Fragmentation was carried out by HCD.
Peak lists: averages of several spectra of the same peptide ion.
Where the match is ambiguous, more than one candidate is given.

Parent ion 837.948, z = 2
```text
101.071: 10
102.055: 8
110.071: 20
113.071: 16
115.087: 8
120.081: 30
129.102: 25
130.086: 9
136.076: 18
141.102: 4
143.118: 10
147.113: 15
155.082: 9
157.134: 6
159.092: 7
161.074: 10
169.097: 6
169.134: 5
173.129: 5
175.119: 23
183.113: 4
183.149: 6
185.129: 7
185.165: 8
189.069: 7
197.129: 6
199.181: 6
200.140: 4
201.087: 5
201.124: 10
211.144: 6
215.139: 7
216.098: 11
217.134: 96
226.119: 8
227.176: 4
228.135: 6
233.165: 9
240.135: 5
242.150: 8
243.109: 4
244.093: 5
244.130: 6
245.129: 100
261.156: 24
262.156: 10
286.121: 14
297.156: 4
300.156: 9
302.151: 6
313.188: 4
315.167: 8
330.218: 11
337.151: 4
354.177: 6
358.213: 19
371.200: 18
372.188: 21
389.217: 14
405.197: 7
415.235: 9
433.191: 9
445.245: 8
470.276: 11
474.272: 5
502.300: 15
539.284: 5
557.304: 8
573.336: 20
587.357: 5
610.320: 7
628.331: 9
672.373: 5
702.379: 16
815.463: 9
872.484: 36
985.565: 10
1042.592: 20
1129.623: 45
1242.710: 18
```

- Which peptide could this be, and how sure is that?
  GMPFISGIGIEALQNK (99%)

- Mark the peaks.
  y11 1129.623, y8 872.484, imm F 120.081, y1-H2O 129.102, y2 261.156, y3-NH3 372.188, y10 1042.592, y5 573.336, internal PFI 358.213, y3-H2O 371.200, y12 1242.710, y6 702.379, y1 147.113, y4 502.300, y3 389.217, b3 286.121, a2 161.074, y9 985.565, y2 13C 262.156, imm Q 101.071, internal GIE 300.156, y1-NH3 130.086, b4 433.191, y7 815.463, internal PFIS 445.245, imm E 102.055, internal SGIG 315.167, a4 405.197, b2 189.069, internal GIG 228.135, y2-NH3 244.130, internal ALQ 313.188

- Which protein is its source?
  PTS system galactitol-specific EIIB component (gatB, P37188), residues 72 to 87.